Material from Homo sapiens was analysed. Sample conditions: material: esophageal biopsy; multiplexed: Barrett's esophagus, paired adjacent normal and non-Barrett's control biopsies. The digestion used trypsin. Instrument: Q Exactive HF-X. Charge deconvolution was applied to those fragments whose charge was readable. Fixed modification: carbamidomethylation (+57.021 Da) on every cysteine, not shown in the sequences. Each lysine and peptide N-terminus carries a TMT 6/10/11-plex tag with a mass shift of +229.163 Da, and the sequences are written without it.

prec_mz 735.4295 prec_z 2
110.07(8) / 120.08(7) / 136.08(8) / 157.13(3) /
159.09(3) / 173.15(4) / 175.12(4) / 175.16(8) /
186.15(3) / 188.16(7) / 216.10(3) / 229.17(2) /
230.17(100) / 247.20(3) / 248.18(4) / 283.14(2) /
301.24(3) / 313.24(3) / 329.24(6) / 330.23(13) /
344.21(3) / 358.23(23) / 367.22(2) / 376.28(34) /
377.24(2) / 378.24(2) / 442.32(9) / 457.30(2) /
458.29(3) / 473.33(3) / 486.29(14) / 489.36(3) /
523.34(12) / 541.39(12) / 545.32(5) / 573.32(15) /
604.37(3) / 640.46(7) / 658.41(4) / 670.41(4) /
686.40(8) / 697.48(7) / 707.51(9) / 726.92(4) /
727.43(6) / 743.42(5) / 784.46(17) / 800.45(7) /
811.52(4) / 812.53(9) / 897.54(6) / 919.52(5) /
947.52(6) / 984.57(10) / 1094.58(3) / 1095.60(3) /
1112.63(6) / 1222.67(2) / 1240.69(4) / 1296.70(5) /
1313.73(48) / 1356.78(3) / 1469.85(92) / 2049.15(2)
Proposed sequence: QQSLGGFFK (99%)
PTMs: only the fixed ones | Error: +0.0 ppm | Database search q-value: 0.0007 | Source protein: Breast carcinoma-amplified sequence 1 (BCAS1, O75363) | Residues: 550-558
Peak labels: [(120.08, "imm. F"), (230.17, "whole tag"), (330.23, "a1"), (358.23, "b1"), (376.28, "y1"), (458.29, "a2"), (486.29, "b2"), (523.34, "y2"), (545.32, "a3"), (573.32, "b3"), (658.41, "a4"), (670.41, "y3"), (686.40, "b4"), (726.92, "precursor-NH3 2+"), (727.43, "y4"), (743.42, "b5"), (784.46, "y5"), (800.45, "b6"), (897.54, "y6"), (919.52, "a7"), (947.52, "b7"), (984.57, "y7"), (1094.58, "b8"), (1095.60, "y8-NH3"), (1112.63, "y8"), (1469.85, "precursor")]